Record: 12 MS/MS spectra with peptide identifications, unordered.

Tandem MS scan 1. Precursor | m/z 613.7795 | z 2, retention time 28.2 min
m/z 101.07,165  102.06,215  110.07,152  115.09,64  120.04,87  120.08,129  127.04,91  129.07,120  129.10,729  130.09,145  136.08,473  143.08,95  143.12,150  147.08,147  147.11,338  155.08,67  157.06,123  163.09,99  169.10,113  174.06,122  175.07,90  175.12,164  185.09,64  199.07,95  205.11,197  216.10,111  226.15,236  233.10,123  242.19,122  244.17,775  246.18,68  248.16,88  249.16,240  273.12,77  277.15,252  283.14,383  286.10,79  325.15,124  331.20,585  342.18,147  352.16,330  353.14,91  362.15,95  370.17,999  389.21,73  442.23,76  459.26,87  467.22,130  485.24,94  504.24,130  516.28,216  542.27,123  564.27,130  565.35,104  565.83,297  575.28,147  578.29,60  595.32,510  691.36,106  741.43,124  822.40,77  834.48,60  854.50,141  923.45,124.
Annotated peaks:
- 147.11: y1
- 248.16: y2
- 691.36: y6
- 822.40: y7
- 923.45: y8
- 175.07: b2
- 129.10: y1-H2O
- 130.09: y1-NH3
- 157.06: b2-H2O
- 286.10: b3-H2O
- 147.08: a2
- 101.07: immonium Q
- 102.06: immonium E
Putative peptide: SSETMDQSITK
Confidence: 0.90
Modified residues: none
Elemental formula: C48H83N13O22S
From protein: Protein Rae1 (Rae1, Q9W2E7)
Position in protein: 289-299
Protein's organism: Drosophila melanogaster
Precursor neutral mass: 1225.544 Da

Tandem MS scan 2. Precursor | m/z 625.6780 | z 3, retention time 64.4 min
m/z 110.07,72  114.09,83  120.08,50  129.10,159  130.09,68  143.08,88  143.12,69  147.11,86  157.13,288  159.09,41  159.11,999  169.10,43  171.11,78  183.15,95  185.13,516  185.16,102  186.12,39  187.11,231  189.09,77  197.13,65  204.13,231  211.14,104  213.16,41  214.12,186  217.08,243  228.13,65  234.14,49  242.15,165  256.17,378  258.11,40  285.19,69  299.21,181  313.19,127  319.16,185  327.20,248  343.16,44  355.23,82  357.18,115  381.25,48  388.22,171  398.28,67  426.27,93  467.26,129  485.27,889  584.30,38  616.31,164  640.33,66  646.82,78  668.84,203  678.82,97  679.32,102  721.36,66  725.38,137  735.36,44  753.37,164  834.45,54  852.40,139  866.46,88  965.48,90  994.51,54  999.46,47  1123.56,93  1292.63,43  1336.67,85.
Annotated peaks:
- 147.11: y1
- 234.14: y2
- 388.22: y4
- 485.27: y5
- 616.31: y6
- 753.37: y7
- 866.46: y8
- 994.51: y9
- 1123.56: y10
- 640.33: y12++
- 1336.67: y13
- 668.84: y13++
- 725.38: y14++
- 185.13: b2
- 256.17: b3
- 327.20: b4
- 426.27: b5
- 129.10: y1-H2O
- 130.09: y1-NH3
- 467.26: y5-H2O
- 735.36: y7-H2O
- 157.13: a2
- 299.21: a4
- 398.28: a5
- 143.08: int AA
- 143.12: int AV-CO
- 171.11: int AV
- 185.16: int VL-CO
- 213.16: int VL
- 214.12: int AAA
- 228.13: int LGG
- 242.15: int QI
- 258.11: int EQ
- 313.19: int AAAV
- 343.16: int GGVE
- 355.23: int AAVL
- 357.18: int VEQ
- 110.07: immonium H
Putative peptide: LAAAVLGGVEQIHMPPGSK
Confidence: 0.99
Modified residues: none
Elemental formula: C83H139N23O24S
From protein: rRNA 2'-O-methyltransferase fibrillarin (Fib, Q9W1V3)
Position in protein: 169-187
Protein's organism: Drosophila melanogaster
Precursor neutral mass: 1874.012 Da

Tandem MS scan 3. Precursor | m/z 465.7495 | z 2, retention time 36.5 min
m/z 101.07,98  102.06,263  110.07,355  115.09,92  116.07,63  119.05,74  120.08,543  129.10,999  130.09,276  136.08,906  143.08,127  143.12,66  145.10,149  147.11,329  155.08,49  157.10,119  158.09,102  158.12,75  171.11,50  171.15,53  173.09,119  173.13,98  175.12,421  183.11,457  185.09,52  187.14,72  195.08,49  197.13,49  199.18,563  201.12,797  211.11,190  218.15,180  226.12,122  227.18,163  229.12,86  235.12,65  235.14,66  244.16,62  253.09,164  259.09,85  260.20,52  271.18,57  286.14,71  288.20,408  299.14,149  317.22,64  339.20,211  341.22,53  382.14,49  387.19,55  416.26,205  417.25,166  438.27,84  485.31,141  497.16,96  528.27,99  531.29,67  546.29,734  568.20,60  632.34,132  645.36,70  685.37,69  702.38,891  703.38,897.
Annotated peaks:
- 175.12: y1
- 288.20: y2
- 417.25: y3
- 546.29: y4
- 645.36: y5
- 702.38: y6
- 229.12: b2
- 286.14: b3
- 158.09: y1-NH3
- 271.18: y2-NH3
- 528.27: y4-H2O
- 211.11: b2-H2O
- 102.06: a1
- 201.12: a2
Putative peptide: EVGVEEIR
Confidence: 0.99
Modified residues: none
Elemental formula: C39H67N11O15
From protein: Ferrochelatase, mitochondrial (FeCh, Q9V9S8)
Position in protein: 319-326
Protein's organism: Drosophila melanogaster
Precursor neutral mass: 929.484 Da

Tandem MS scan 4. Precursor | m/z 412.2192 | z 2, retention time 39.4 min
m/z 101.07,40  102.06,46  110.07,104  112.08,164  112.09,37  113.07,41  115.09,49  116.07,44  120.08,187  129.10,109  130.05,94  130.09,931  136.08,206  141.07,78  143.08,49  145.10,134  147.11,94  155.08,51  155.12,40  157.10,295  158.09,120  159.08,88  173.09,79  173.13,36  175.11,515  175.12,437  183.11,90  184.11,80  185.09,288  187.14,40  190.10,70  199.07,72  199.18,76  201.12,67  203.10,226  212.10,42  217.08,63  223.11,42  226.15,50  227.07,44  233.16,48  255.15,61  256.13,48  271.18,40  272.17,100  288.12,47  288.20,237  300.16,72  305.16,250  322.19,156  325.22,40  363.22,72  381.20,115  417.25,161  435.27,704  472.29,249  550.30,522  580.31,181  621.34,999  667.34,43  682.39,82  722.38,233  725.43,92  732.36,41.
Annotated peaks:
- 175.12: y1
- 322.19: y2
- 435.27: y3
- 550.30: y4
- 621.34: y5
- 722.38: y6
- 203.10: b2
- 158.09: y1-NH3
- 305.16: y2-NH3
- 185.09: b2-H2O
- 256.13: b3-H2O
- 175.11: a2
- 145.10: int TA-CO
- 155.08: int TA-H2O
- 173.09: int TA
- 288.12: int TAD
- 300.16: int ADI
- 112.09: immonium R-NH3
- 120.08: immonium F
Putative peptide: TTADIFR
Confidence: 0.99
Modified residues: none
Elemental formula: C36H58N10O12
From protein: RE33833p (RpL7-like, Q8SYU2)
Position in protein: 112-118
Protein's organism: Drosophila melanogaster
Precursor neutral mass: 822.424 Da

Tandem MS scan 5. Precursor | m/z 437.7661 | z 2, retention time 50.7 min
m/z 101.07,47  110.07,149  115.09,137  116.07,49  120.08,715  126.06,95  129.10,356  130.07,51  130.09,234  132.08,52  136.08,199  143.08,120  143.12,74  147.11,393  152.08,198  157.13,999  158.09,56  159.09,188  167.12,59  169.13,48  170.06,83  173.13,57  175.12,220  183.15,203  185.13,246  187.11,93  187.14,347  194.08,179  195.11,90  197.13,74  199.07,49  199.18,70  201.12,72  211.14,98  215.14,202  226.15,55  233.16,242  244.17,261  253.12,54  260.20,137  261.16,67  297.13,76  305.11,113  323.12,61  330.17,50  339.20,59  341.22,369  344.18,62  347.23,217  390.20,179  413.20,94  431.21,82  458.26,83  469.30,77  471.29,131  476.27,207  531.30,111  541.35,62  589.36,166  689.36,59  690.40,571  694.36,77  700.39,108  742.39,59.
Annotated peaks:
- 147.11: y1
- 260.20: y2
- 347.23: y3
- 476.27: y4
- 589.36: y5
- 690.40: y6
- 185.13: b2
- 129.10: y1-H2O
- 130.09: y1-NH3
- 458.26: y4-H2O
- 167.12: b2-H2O
- 157.13: a2
- 330.17: int LES
- 344.18: int TLE
- 431.21: int TLES
Putative peptide: ALTLESLK
Confidence: 0.99
Modified residues: none
Elemental formula: C39H71N9O13
Precursor neutral mass: 873.518 Da

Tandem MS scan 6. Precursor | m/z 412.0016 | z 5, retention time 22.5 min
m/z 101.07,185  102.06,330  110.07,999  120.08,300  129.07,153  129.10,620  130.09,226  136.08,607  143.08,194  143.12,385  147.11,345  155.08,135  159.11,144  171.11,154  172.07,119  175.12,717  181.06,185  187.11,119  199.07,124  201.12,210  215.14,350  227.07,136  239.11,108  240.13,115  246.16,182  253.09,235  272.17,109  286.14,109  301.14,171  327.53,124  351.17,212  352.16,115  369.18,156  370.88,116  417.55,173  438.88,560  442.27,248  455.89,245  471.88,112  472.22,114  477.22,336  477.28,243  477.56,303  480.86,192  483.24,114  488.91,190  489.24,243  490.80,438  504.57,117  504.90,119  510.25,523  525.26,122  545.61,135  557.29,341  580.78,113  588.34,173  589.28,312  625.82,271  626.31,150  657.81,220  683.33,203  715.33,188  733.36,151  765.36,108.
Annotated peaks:
- 175.12: y1
- 525.26: y8++
- 589.28: y9++
- 657.81: y10++
- 438.88: y10+++
- 715.33: y11++
- 477.22: y11+++
- 510.25: y12+++
- 557.29: y9-CH4SO++
- 580.78: y9-NH3++
- 683.33: y11-CH4SO++
- 215.14: a2
- 286.14: int DGI
- 101.07: immonium Q
- 102.06: immonium E
- 110.07: immonium H
Putative peptide: LEDGIVDHQERPM[+15.9949]HAHR
Confidence: 0.90
Modified residues: oxidation on M13
Elemental formula: C85H134N30O28S
From protein: Spliceosome-associated protein CWC27 homolog (Dmel\CG10907, Q9VTN7)
Position in protein: 144-160
Protein's organism: Drosophila melanogaster
Precursor neutral mass: 2054.972 Da

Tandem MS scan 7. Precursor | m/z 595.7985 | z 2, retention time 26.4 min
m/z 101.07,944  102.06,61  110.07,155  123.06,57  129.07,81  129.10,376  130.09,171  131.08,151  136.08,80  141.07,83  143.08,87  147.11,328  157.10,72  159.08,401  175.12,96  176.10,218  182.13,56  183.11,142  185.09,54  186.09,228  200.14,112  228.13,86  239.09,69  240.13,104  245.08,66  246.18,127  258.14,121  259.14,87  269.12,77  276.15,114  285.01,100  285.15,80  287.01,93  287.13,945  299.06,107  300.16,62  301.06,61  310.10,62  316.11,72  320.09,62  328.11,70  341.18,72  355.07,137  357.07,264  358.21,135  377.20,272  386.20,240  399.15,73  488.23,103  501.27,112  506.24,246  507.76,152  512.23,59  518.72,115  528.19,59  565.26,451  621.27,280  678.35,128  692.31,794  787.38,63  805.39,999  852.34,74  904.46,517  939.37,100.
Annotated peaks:
- 147.11: y1
- 276.15: y2
- 377.20: y3
- 506.24: y4
- 621.27: y5
- 692.31: y6
- 805.39: y7
- 904.46: y8
- 159.08: b2
- 287.13: b3
- 386.20: b4
- 129.10: y1-H2O
- 130.09: y1-NH3
- 258.14: y2-H2O
- 488.23: y4-H2O
- 787.38: y7-H2O
- 507.76: y9-H2O++
- 141.07: b2-H2O
- 269.12: b3-H2O
- 131.08: a2
- 259.14: a3
- 358.21: a4
- 186.09: int GQ
- 200.14: int QV-CO
- 228.13: int QV
- 245.08: int DE
- 285.15: int GQV
- 300.16: int IAD
- 316.11: int ADE
- 101.07: immonium Q
- 102.06: immonium E
Putative peptide: TGQVIADETEK
Confidence: 0.99
Modified residues: none
Elemental formula: C49H83N13O21
From protein: RE65257p (kin17, Q8SXR2)
Position in protein: 125-135
Protein's organism: Drosophila melanogaster
Precursor neutral mass: 1189.582 Da

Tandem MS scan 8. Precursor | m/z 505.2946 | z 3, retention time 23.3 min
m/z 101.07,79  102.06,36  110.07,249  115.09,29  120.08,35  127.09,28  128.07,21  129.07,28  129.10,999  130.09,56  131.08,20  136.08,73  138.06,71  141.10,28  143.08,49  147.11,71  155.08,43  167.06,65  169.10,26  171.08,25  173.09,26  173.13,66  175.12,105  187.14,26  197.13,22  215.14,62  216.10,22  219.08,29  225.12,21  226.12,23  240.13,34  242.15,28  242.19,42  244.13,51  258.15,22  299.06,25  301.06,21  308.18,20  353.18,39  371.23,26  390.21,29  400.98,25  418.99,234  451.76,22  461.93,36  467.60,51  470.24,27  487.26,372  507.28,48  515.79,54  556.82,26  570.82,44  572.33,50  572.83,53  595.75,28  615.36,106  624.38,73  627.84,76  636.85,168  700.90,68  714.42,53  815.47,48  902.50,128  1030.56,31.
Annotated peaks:
- 175.12: y1
- 390.21: y3
- 487.26: y4
- 244.13: y4++
- 615.36: y5
- 308.18: y5++
- 714.42: y6
- 815.47: y7
- 902.50: y8
- 451.76: y8++
- 1030.56: y9
- 515.79: y9++
- 572.33: y10++
- 636.85: y11++
- 700.90: y12++
- 467.60: y12+++
- 242.19: b2
- 371.23: b3
- 470.24: y4-NH3
- 507.28: y9-NH3++
- 627.84: y11-H2O++
- 101.07: immonium Q
- 102.06: immonium E
- 572.83: y10++ 13C
Putative peptide: LKELQSTVKPSQR
Confidence: 0.99
Modified residues: none
Elemental formula: C65H116N20O21
From protein: Protein panoramix (Panx, Q9W2H9)
Position in protein: 420-432
Protein's organism: Drosophila melanogaster
Precursor neutral mass: 1512.862 Da

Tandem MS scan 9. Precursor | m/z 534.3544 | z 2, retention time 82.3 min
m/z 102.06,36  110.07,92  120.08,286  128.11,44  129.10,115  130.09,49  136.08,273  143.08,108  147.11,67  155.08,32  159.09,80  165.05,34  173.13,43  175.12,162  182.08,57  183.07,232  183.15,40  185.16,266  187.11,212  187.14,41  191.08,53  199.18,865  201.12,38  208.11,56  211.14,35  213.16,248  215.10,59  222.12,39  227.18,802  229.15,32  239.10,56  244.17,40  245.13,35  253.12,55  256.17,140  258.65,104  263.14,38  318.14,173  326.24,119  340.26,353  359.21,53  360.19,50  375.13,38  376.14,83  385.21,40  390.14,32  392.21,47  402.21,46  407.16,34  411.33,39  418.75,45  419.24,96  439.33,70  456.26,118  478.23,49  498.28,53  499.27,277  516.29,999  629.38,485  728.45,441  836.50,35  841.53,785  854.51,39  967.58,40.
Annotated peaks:
- 175.12: y1
- 419.24: y3
- 516.29: y4
- 258.65: y4++
- 629.38: y5
- 728.45: y6
- 841.53: y7
- 227.18: b2
- 340.26: b3
- 439.33: b4
- 402.21: y3-NH3
- 498.28: y4-H2O
- 499.27: y4-NH3
- 199.18: a2
- 411.33: a4
- 183.15: int IP-CO
- 185.16: int LV-CO
- 211.14: int IP
- 213.16: int LV
- 245.13: int PF
- 326.24: int ILV
- 120.08: immonium F
Putative peptide: LILVIPPFR
Confidence: 0.99
Modified residues: none
Elemental formula: C54H90N12O10
Precursor neutral mass: 1066.694 Da

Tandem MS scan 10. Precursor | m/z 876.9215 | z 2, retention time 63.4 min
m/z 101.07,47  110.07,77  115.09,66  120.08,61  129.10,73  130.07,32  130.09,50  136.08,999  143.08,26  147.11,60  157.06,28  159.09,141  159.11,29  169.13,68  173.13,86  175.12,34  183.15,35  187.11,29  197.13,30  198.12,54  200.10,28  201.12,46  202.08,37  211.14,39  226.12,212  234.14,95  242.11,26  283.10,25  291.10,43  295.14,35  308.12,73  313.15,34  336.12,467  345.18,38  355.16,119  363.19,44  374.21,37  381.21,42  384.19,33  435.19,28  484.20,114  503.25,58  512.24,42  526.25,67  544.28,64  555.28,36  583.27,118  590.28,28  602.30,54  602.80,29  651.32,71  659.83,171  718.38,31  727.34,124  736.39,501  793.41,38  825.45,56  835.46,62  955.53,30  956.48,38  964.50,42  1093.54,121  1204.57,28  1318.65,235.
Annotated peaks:
- 147.11: y1
- 234.14: y2
- 363.19: y3
- 526.25: y4
- 736.39: y6
- 835.46: y7
- 964.50: y8
- 1093.54: y9
- 1318.65: y11
- 659.83: y11++
- 336.12: b3
- 435.19: b4
- 129.10: y1-H2O
- 130.09: y1-NH3
- 345.18: y3-H2O
- 718.38: y6-H2O
- 1204.57: y10-NH3
- 602.30: y10-H2O++
- 602.80: y10-NH3++
- 651.32: y11-NH3++
- 308.12: a3
- 169.13: int VP-CO
- 183.15: int PL-CO
- 197.13: int VP
- 198.12: int PQ-CO
- 211.14: int PL
- 226.12: int PQ
- 355.16: int PQE
- 374.21: int PLY
- 484.20: int PQEE
- 503.25: int PLYE
- 583.27: int PQEEV
- 590.28: int PLYES
- 101.07: immonium Q
- 136.08: immonium Y
Putative peptide: DGYVPQEEVPLYESK
Confidence: 0.99
Modified residues: none
Elemental formula: C79H117N17O28
From protein: Partner of Y14 and mago (Pym, P82804)
Position in protein: 31-45
Protein's organism: Drosophila melanogaster
Precursor neutral mass: 1751.828 Da

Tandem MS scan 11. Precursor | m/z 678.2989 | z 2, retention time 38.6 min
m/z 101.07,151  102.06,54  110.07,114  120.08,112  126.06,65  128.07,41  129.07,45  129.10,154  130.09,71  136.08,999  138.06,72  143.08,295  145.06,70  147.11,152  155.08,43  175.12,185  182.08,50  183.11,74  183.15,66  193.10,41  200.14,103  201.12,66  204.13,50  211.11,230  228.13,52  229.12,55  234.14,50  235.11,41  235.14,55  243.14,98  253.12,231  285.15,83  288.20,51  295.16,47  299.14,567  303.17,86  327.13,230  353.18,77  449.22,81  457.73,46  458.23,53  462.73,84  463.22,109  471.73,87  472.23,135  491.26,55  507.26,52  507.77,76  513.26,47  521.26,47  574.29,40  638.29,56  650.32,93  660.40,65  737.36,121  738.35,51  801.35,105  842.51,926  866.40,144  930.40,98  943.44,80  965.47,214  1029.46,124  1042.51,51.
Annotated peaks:
- 175.12: y1
- 491.26: y4
- 638.29: y5
- 801.35: y6
- 930.40: y7
- 1029.46: y8
- 327.13: b2
- 574.29: y5-CH4SO
- 737.36: y6-CH4SO
- 866.40: y7-CH4SO
- 965.47: y8-CH4SO
- 299.14: a2
- 101.07: immonium Q
- 102.06: immonium E
- 136.08: immonium Y
Putative peptide: YYVEYM[+15.9949]QSTR
Confidence: 0.99
Modified residues: oxidation on M6
Elemental formula: C60H86N14O20S
From protein: Bifunctional arginine demethylase and lysyl-hydroxylase JMJD6 (JMJD6, Q9VD28)
Position in protein: 121-130
Protein's organism: Drosophila melanogaster
Precursor neutral mass: 1354.583 Da

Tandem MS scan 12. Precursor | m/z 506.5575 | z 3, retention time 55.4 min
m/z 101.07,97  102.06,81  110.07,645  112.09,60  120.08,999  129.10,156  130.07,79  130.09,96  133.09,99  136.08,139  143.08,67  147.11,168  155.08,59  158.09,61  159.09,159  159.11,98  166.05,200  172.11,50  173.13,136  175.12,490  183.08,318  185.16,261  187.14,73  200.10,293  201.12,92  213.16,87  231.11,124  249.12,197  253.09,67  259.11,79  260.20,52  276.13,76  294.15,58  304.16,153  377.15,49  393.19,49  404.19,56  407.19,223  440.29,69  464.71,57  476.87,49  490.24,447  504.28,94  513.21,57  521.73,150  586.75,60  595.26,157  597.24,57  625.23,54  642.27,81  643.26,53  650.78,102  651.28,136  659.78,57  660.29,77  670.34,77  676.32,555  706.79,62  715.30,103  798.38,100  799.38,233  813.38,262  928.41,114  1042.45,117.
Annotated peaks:
- 175.12: y1
- 304.16: y2
- 490.24: y3
- 676.32: y4
- 813.38: y5
- 407.19: y5++
- 928.41: y6
- 464.71: y6++
- 1042.45: y7
- 521.73: y7++
- 595.26: y8++
- 659.78: y9++
- 200.10: b2
- 158.09: y1-NH3
- 513.21: y7-NH3++
- 586.75: y8-NH3++
- 650.78: y9-H2O++
- 715.30: y10-NH3++
- 183.08: b2-NH3
- 172.11: a2
- 253.09: int DH
- 377.15: int FND
- 101.07: immonium Q
- 102.06: immonium E
- 110.07: immonium H
- 112.09: immonium R-NH3
- 120.08: immonium F
- 159.09: immonium W
- 651.28: y9-H2O++ 13C
Putative peptide: AQEFNDHWWER
Confidence: 0.99
Modified residues: none
Elemental formula: C69H88N20O20
From protein: G patch domain-containing protein 4 (Dmel\CG15561, Q9V9Z8)
Position in protein: 46-56
Protein's organism: Drosophila melanogaster
Precursor neutral mass: 1516.651 Da

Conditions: Species sampled: Drosophila melanogaster. The protease used was trypsin. The spectra come from Q Exactive, and fragmentation was by HCD.